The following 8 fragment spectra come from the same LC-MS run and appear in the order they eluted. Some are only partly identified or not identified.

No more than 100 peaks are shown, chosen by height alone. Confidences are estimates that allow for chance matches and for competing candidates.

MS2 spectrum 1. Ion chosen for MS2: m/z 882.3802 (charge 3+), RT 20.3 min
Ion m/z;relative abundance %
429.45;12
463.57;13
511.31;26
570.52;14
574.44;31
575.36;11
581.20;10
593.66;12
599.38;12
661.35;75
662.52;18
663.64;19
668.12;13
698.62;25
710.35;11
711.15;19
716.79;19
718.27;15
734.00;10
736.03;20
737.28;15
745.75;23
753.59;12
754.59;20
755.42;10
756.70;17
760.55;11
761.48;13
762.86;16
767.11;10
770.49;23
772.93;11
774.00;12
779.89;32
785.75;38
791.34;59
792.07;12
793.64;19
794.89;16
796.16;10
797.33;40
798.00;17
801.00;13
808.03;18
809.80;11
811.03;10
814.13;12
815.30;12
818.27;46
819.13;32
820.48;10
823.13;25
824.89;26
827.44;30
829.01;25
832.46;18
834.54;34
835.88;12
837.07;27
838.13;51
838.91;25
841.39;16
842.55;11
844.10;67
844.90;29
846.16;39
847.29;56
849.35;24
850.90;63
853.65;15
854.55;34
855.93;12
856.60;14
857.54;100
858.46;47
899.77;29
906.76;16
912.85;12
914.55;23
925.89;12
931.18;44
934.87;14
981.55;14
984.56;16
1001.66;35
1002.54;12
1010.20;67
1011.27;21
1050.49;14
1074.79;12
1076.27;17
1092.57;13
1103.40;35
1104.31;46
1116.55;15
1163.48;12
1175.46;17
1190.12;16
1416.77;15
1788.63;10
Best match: AS[Phospho]SDGEGTM[Oxidation]SRPASVDGSPVSPSTNR, 60%; ASS[Phospho]DGEGTM[Oxidation]SRPASVDGSPVSPSTNR, 40%
Neutral mass: 2644.119 Da
Peak identities, assuming the first:
857.54  y8
661.35  y6
1010.20  y20^2+
858.46  y8 isotope
931.18  y18^2+
846.16  b18-H3PO4^2+
1001.66  y10
1103.40  y22^2+
574.44  y5
823.13  b16^2+
736.03  y15^2+ or y22^3+
662.52  y6 isotope
1076.27  b22-H2O^2+
1175.46  b11
1116.55  y11
981.55  y19^2+
1002.54  y10 isotope
814.13  y16^2+ or b16-H2O^2+
1074.79  y21^2+
429.45  y8^2+
774.00  b16-H3PO4^2+
760.55  y7
575.36  y5 isotope
1788.63  b18

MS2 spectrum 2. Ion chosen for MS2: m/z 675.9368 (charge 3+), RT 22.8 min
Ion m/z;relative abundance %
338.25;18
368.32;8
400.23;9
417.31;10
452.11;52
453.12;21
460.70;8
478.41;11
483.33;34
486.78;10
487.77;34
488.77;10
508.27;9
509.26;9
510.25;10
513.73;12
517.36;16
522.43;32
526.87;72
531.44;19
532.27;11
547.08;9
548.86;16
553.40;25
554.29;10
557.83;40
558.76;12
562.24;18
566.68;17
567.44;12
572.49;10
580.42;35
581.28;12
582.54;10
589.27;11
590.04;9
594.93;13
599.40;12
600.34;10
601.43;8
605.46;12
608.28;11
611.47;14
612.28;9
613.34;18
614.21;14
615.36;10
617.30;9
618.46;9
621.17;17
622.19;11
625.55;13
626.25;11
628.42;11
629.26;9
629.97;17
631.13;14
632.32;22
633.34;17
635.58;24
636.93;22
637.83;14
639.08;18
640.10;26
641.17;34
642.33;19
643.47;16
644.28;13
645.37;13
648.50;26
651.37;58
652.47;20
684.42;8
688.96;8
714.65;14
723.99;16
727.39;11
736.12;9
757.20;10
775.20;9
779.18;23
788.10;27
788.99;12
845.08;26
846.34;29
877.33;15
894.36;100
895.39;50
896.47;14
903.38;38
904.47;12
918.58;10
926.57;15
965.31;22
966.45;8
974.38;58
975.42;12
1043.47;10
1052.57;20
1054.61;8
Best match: Y[Phospho]RPYDGAASAY[Phospho]AQNYR, 90%; YRPY[Phospho]DGAASAY[Phospho]AQNYR, 10%
Precursor error: +3.3 ppm
Neutral mass: 2024.789 Da
Peak identities, assuming the first:
894.36  y6
526.87  y8^2+
651.37  y5
974.38  b8
452.11  y3 or b7^2+
895.39  y6 isotope
557.83  b10-H2O^2+
903.38  b7
580.42  y4
483.33  y7^2+
487.77  b8^2+
522.43  b9-H2O^2+
965.31  y7
652.47  y5 isotope
531.44  b9^2+
562.24  y9^2+ or y4-H2O
338.25  y2
723.99  b12^2+
926.57  b15^2+
877.33  y6-NH3
975.42  b8 isotope
904.47  b7 isotope
581.28  y4 isotope
626.25  y11^2+
400.23  b2
775.20  b5
966.45  y7 isotope

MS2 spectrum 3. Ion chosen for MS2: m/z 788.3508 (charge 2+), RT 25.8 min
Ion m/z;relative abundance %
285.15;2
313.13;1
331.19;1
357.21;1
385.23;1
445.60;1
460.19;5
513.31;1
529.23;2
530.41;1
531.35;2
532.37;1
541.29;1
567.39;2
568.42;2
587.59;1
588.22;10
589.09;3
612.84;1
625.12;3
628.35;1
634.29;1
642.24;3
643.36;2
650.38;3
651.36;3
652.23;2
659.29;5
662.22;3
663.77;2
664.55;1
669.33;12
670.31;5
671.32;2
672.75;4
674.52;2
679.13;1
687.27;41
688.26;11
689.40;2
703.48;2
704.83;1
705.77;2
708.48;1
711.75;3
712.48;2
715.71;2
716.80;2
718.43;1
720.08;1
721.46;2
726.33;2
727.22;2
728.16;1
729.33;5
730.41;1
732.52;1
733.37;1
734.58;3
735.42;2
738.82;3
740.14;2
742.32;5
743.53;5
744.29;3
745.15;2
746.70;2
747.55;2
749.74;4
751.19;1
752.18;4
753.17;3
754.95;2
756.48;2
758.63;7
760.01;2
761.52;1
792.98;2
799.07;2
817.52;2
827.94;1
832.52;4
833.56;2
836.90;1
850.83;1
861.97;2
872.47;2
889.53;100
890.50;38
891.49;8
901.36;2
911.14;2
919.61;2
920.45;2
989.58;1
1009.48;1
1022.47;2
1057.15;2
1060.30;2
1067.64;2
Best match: S[Phospho]YEQVPPQGFTSR, 50%; SY[Phospho]EQVPPQGFTSR, 35%
Neutral mass: 1574.687 Da
Peak identities, assuming the first:
889.53  y8
687.27  b5
890.50  y8 isotope
669.33  b5-H2O
688.26  b5 isotope
588.22  b4
460.19  b3
659.29  a5
589.09  b4 isotope

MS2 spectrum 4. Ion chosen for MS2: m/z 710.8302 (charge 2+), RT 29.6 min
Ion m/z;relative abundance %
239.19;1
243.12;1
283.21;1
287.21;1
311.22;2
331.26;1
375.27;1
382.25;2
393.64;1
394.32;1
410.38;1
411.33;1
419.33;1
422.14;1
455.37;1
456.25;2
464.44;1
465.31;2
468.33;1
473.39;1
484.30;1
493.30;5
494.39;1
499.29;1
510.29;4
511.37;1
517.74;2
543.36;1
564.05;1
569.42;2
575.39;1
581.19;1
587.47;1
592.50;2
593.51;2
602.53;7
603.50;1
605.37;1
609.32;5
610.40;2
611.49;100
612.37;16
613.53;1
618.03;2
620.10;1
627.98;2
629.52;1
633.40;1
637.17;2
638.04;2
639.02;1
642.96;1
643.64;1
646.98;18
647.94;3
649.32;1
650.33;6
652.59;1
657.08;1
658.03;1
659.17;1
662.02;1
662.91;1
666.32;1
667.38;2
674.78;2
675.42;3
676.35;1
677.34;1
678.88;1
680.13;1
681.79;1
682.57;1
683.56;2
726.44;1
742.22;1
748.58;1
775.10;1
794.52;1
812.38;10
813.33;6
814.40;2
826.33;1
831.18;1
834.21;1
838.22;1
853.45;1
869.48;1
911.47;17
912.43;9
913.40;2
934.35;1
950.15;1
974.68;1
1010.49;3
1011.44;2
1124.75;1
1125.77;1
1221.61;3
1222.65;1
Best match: GAAPNVVYTYT[Phospho]GK, 45%; GAAPNVVYT[Phospho]YTGK, 30%; GAAPNVVY[Phospho]TYTGK, 15%; GAAPNVVYTY[Phospho]TGK, 10%
Neutral mass: 1419.646 Da
Peak identities, assuming the first:
611.49  y10^2+
646.98  y11^2+
911.47  y7
812.38  y6
609.32  b7
493.30  b6-NH3
510.29  b6
1010.49  y8
1221.61  y10
1011.44  y8 isotope
610.40  b7 isotope
494.39  b6-NH3 isotope
511.37  b6 isotope
1222.65  y10 isotope

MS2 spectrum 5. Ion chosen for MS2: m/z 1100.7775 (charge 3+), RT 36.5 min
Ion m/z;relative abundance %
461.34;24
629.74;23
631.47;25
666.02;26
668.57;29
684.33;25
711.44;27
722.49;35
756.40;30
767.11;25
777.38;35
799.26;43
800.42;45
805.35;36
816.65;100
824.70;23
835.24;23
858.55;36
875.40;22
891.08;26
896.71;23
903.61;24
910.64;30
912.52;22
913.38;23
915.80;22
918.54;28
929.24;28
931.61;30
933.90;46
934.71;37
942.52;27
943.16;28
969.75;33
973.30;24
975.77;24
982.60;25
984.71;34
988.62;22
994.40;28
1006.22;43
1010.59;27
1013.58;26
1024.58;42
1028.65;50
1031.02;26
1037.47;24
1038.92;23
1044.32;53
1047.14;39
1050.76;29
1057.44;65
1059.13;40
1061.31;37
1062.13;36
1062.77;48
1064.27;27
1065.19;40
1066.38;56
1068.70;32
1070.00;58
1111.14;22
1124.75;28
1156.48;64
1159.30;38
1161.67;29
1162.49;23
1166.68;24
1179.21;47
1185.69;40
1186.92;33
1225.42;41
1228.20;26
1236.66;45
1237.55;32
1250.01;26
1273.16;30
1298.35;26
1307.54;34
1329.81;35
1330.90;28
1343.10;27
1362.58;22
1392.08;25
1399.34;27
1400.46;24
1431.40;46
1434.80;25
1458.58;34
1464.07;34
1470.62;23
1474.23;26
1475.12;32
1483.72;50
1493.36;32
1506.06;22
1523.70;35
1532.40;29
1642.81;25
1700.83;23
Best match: FPSGNQGGAGPSQGSGGGTGGSVY[Phospho]TEDNDDDLYG, 30%; FPSGNQGGAGPSQGSGGGTGGSVYTEDNDDDLY[Phospho]G, 15%; FPSGNQGGAGPSQGSGGGTGGS[Phospho]VYTEDNDDDLYG, 10%
Neutral mass: 3299.311 Da
Peak identities, assuming the first:
816.65  b9
1057.44  b12
1156.48  y10
1179.21  b26-H2O^2+
1236.66  b27-H2O^2+
1185.69  b13
858.55  b21^2+
722.49  b17^2+
1329.81  b15
1475.12  b31^2+
1330.90  b15 isotope
942.52  b23-H2O^2+ or a11
1064.27  b24-H2O^2+
1642.81  y14
631.47  b6
1037.47  y9-H2O

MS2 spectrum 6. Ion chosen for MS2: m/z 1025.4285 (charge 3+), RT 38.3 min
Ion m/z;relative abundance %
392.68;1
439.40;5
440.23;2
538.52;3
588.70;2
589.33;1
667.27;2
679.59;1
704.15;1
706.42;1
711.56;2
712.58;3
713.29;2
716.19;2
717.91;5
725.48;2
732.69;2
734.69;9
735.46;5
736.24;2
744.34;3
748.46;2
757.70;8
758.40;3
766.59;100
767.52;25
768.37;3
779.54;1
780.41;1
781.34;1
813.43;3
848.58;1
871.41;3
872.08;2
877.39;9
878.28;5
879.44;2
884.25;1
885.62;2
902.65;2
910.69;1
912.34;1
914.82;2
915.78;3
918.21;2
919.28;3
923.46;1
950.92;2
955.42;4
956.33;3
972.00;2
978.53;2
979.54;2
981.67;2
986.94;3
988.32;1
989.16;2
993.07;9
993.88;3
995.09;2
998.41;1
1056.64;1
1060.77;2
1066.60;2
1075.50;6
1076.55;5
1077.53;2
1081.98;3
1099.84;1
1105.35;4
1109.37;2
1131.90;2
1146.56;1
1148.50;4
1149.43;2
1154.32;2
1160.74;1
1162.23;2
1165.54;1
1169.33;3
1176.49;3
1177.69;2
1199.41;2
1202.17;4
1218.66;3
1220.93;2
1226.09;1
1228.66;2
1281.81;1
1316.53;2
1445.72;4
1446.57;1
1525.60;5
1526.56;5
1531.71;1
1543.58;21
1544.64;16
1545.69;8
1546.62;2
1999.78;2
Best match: YSLADQTSGDQS[+79.9663]PLPPC[+58.0055]TPTPPC[+58.0055]AEM[+15.9949]R, 80%; YSLADQTS[+79.9663]GDQSPLPPC[+58.0055]TPTPPC[+58.0055]AEM[+15.9949]R, 5%
Neutral mass: 3073.264 Da
Peak identities, assuming the first:
766.59  y13^2+
1543.58  b14
1544.64  b14 isotope
993.07  precursor-H3PO4^3+
877.39  y7
757.70  y13-H2O^2+ or y13-NH3^2+
1075.50  y9
1525.60  b14-H2O
878.28  y7 isotope
717.91  y12^2+
439.40  y7^2+
1526.56  b14-H2O isotope
1105.35  y19^2+
1445.72  b14-H3PO4
538.52  y9^2+
1176.49  y10
871.41  y15^2+
978.53  y8
588.70  y10^2+
1177.69  y10 isotope
1446.57  b14-H3PO4 isotope

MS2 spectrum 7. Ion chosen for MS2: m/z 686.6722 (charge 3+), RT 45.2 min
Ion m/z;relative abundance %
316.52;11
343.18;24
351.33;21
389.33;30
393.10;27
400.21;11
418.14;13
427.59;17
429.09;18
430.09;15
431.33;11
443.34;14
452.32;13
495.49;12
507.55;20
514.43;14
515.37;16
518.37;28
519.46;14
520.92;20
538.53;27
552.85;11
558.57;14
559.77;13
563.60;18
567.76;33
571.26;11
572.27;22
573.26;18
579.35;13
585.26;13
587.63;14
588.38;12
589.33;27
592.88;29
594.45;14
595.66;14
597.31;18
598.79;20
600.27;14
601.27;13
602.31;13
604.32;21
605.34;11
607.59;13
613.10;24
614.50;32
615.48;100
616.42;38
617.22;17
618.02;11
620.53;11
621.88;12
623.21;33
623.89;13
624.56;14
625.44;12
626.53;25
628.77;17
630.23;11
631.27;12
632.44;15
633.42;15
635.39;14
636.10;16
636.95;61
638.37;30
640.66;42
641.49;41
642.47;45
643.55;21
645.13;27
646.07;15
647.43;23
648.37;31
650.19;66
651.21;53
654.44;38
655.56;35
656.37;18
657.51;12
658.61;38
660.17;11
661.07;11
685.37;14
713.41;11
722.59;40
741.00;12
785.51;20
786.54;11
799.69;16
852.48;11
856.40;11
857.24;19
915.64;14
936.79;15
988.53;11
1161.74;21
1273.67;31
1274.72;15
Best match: [Gln->pyro-Glu]-QVS[Phospho]ASELHTSGILGPETLR, 55%; [Gln->pyro-Glu]-QVSAS[Phospho]ELHTSGILGPETLR, 30%
Neutral mass: 2056.995 Da
Peak identities, assuming the first:
615.48  y5
640.66  y12^2+
722.59  b14^2+
616.42  y5 isotope
654.44  precursor-H3PO4^3+
1273.67  b12
389.33  y3
518.37  y4
645.13  b13-H3PO4^2+
351.33  b4-H3PO4
785.51  y7
1274.72  b12 isotope

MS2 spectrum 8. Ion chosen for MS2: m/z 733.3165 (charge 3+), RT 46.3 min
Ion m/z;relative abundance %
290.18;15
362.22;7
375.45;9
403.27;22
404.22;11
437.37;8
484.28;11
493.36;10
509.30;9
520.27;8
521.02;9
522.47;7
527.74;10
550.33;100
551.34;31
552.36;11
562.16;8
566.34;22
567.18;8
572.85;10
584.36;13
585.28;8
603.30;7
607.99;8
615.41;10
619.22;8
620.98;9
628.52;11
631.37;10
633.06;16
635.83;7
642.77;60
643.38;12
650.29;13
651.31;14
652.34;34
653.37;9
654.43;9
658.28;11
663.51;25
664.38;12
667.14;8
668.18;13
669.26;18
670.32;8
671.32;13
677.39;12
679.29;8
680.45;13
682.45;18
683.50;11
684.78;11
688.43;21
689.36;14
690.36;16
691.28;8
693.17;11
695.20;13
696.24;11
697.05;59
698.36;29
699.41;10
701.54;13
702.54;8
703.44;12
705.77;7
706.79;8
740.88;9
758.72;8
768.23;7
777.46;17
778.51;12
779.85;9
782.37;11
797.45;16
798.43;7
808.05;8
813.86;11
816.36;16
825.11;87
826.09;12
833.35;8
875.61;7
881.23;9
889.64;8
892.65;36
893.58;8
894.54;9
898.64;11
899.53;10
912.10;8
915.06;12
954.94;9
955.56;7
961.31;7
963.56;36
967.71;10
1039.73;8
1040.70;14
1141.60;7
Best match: VSS[Phospho]QAEDTSSSFDNLFIDR, 50%; VS[Phospho]SQAEDTSSSFDNLFIDR, 45%
Neutral mass: 2196.928 Da
Peak identities, assuming the first:
550.33  y4
825.11  b15^2+
963.56  b18-H3PO4^2+
892.65  y7
551.34  y4 isotope
663.51  y5
403.27  y3
777.46  y6
290.18  y2
584.36  b6-H3PO4
701.54  y12^2+
664.38  y5 isotope
898.64  b16^2+
493.36  b9^2+
954.94  b17^2+
893.58  y7 isotope
1039.73  y8

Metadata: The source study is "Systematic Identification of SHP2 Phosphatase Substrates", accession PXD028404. The sample derives from Homo sapiens. Experimental condition: strain: HEK293 SHP2 knockout; material: cells; genotype: SHP2 C459S/D425A substrate-trapping mutant; treatment: EGF; extract: SHP2 substrate-trap immunoprecipitation, PolyMAC phosphopeptide enrichment. Proteins were cut into peptides with trypsin. The fragmentation method was CID, and the measurements were made on LTQ Orbitrap Velos. Expect fragment mass errors of up to 0.5 m/z.